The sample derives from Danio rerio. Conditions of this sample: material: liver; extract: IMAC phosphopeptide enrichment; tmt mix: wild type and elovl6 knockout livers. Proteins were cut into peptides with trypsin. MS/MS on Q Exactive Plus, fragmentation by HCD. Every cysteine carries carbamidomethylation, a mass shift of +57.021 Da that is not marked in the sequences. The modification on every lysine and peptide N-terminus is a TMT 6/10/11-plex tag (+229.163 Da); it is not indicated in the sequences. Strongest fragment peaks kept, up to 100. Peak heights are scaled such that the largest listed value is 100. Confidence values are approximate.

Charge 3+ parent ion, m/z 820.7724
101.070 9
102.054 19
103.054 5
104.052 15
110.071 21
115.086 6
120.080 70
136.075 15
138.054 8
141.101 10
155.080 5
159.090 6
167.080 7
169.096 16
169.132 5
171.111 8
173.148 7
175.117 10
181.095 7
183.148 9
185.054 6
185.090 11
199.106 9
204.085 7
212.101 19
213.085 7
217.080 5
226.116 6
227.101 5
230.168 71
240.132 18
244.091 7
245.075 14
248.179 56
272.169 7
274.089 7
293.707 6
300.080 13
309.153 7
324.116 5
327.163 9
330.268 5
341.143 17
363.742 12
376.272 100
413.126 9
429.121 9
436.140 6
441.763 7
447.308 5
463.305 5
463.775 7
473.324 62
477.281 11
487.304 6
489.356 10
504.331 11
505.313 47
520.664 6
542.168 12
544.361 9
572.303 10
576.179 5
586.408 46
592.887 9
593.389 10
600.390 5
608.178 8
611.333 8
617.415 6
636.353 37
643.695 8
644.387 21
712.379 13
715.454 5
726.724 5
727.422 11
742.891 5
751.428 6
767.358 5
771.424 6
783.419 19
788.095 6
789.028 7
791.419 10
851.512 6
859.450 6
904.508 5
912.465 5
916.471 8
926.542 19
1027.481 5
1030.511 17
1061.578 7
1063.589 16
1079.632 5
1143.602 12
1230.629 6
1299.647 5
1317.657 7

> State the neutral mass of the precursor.
It is 2459.295 Da, since (m/z − 1.00728) × 3 gives that value.

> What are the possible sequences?
YFATFGNLSSPAAIM(+15.99)GNPK
Posterior probability: 99%
Alternatives: nothing close

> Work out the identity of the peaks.
376.272 → y1
473.324 → y2
644.387 → y4
791.419 → y5
904.508 → y6
611.333 → b3
712.379 → b4
859.450 → b5
916.471 → b6
1030.511 → b7
1143.602 → b8
1230.629 → b9
1317.657 → b10
727.422 → y5-CH4SO
1079.632 → y9-CH4SO
1299.647 → b10-H2O
240.132 → int. PAA
327.163 → int. SPAA
104.052 → immonium M
120.080 → immonium F
136.075 → immonium Y
230.168 → tag ion

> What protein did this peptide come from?
Hemoglobin subunit beta-1 (ba1, Q90486), residues 42 to 60; the same sequence is also encoded elsewhere (other genes: 1).

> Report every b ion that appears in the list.
b3, b4, b5, b6, b7, b8, b9 and b10.

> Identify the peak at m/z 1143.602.
The peak at m/z 1143.602 is the ion b8, which here means the first 8 residues (YFATFGNL), charge 1+.